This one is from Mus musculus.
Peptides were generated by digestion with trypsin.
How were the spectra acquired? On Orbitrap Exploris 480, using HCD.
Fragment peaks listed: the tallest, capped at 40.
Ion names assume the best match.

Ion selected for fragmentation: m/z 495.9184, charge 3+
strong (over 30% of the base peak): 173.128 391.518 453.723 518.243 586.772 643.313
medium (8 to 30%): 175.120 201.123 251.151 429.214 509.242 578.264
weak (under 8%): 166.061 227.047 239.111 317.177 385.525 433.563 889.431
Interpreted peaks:
ion	m/z
a2	173.128
y1	175.120
b2	201.123
internal-LH	251.151
y5^2+	317.177
y10^3+	391.518
y11^3+	429.214
y8^2+	453.723
y9-18^2+	509.242
y9^2+	518.243
b11^2+	578.264
y10^2+	586.772
y11^2+	643.313
Peptide: SLLHEGSESTNRR
Reliability: 0.99
PTMs: none | Calculated mass: 1484.7332 Da | Share of listed intensity explained: 93% | Cleavages seen: 7 of 12 | Protein: Phosphatidylinositol 3,4,5-trisphosphate 5-phosphatase 1 (Inpp5d, Q9ES52) | Precursor neutral mass: 1484.733 Da | Order not fixed by the main ion series: S1-L2, G6-E8, S9-N11